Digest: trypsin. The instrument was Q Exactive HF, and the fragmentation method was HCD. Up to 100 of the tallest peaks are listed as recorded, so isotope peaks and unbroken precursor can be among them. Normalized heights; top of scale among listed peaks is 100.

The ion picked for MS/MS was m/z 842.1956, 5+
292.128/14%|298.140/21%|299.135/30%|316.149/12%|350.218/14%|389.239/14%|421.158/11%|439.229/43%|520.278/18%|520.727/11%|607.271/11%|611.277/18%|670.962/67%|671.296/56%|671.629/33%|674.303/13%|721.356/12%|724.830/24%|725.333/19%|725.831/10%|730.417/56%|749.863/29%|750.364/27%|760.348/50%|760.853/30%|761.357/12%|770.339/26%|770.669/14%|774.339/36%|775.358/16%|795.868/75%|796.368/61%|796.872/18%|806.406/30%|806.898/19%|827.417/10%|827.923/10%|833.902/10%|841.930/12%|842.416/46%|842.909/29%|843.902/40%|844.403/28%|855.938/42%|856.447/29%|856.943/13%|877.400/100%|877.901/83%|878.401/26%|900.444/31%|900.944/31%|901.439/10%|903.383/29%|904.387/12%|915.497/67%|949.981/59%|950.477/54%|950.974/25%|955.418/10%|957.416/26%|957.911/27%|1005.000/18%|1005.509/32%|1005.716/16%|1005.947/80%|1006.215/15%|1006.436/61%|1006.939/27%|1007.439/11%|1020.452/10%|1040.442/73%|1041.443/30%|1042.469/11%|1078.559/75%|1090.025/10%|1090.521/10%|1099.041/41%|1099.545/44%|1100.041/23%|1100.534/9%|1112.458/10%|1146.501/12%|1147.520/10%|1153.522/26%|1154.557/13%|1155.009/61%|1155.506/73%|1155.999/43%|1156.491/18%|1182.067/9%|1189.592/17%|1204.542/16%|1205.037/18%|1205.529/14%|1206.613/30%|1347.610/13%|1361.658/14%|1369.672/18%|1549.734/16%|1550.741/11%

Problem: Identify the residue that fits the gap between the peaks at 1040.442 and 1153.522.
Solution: A residue mass of 113.084, that of leucine or isoleucine (L/I), matches the observed gap of 113.080.

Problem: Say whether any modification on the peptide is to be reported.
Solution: Yes. Reportable: carbamidomethylation on C23.

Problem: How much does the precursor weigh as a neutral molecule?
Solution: 4205.942 Da; that is (m/z − 1.00728) times 5.

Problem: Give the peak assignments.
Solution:
299.14  int(PSN)
350.22  int(VHI)
439.23  y3
520.73  y8++
611.28  y5
670.96  y17+++
671.30  y17+++ 13C
671.63  y17+++ 13C2
674.30  y11++
724.83  y12++
725.33  y12++ 13C
725.83  y12++ 13C2
760.35  y13++
760.85  y13++ 13C
761.36  y13++ 13C2
770.34  y20+++
770.67  y20+++ 13C
774.34  y6
795.87  y14++
796.37  y14++ 13C
796.87  y14++ 13C2
843.90  b16++
844.40  b16++ 13C
877.40  y15++
877.90  y15++ 13C
878.40  y15++ 13C2
900.44  b17++
900.94  b17++ 13C
901.44  b17++ 13C2
903.38  y7
904.39  y7 13C
949.98  b18++
950.48  b18++ 13C
950.97  b18++ 13C2
957.42  y16++
957.91  y16++ 13C
1005.95  y17++
1040.44  y8
1041.44  y8 13C
1090.03  b21-H2O++
1090.52  b21-H2O++ 13C
1099.04  b21++
1099.55  b21++ 13C
1100.04  b21++ 13C2
1100.53  b21++ 13C3
1146.50  y20-NH3++
1153.52  y9
1155.01  y20++
1155.51  y20++ 13C
1156.00  y20++ 13C2
1156.49  y20++ 13C3
1204.54  y21++
1205.04  y21++ 13C
1205.53  y21++ 13C2
1347.61  y11
1549.73  b15
1550.74  b15 13C

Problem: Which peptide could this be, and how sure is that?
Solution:
#1 STGPVDAYHSHINAVHIVPSNPC(cam)YAATGHIHEYGDYTR - very high
Likely co-fragmented peptide: VSEYQYGQPIMIEK, charge 2, m/z 842.92; its peaks: b3 316.15, y3 389.24, y4 520.28, b5 607.27, y6 730.42, y8 915.50, b8 955.42, y9 1078.56, y10 1206.61, y11 1369.67